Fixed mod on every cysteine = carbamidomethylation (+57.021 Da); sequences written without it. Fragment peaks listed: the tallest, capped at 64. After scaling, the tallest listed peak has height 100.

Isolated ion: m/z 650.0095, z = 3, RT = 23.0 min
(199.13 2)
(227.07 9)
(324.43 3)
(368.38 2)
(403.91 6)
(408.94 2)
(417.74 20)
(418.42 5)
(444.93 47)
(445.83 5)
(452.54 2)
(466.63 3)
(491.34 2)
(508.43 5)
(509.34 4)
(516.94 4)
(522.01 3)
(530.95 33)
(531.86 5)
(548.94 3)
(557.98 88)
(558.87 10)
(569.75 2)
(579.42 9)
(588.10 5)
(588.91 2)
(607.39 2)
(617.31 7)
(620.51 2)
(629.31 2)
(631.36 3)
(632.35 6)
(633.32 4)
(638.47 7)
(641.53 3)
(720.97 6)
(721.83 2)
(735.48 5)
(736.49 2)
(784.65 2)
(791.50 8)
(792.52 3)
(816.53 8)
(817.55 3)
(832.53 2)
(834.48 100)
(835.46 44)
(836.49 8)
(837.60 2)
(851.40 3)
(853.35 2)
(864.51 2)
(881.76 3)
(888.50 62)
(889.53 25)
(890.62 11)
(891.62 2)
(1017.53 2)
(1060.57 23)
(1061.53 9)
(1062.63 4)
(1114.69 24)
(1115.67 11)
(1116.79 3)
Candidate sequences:
  VSGHKEPVPEPPADLFTK: 0.99
PTMs: none
Explained intensity: 78%
Backbone bonds with an ion: 8 of 17
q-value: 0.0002
Protein: Filensin (Bfsp1, Q02435)
Taxon: Rattus norvegicus
Stretches of unproven order: V1-H4, K5-E6, P12-D14, L15-K18
Ions assigned:
- y_4, 508.43
- y_7, 791.50
- y_8, 888.50
- y_8²⁺, 444.93
- y_9, 1017.53
- y_10, 1114.69
- y_10²⁺, 557.98
- y_11²⁺, 607.39
- y_14²⁺, 784.65
- b_6, 638.47
- b_7, 735.48
- b_8, 834.48
- b_8²⁺, 417.74
- b_10, 1060.57
- b_10²⁺, 530.95
- b_11²⁺, 579.42
- y_10-H2O²⁺, 548.94
- b_8-H2O, 816.53
- b_7 isotope, 736.49
- y_7 isotope, 792.52
- b_8 isotope, 835.46
- y_8 isotope, 889.53
- b_10 isotope, 1061.53
- y_10 isotope, 1115.67

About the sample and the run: The sample originates from Rattus norvegicus. Recorded for this sample: strain: Brown Norway; material: retina. Enzyme: trypsin. Instrument used: LTQ Orbitrap Velos. Fragment m/z values are accurate only to about 0.5.